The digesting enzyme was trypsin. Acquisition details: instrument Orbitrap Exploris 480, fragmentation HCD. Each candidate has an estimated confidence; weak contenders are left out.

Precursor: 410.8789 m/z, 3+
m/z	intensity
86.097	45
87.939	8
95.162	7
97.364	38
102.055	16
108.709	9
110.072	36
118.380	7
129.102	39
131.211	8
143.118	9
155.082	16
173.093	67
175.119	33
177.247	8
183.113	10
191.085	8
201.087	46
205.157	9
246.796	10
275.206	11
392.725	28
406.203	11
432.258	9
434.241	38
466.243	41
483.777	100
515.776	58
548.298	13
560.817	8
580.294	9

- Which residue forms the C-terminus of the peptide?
  Arginine [R].

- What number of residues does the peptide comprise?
  11 residues long.

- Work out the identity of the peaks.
  175.12: y1
392.73: y7^2+
466.24: y8^2+
515.78: y9^2+
580.29: y10^2+
201.09: b2
434.24: y8-CH4SO^2+
483.78: y9-CH4SO^2+
548.30: y10-CH4SO^2+
173.09: a2
102.06: imm. E

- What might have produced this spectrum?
  AEVM(+15.99)AVGERPR
Estimated confidence: 0.99
Other contenders: none

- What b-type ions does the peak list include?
  b2.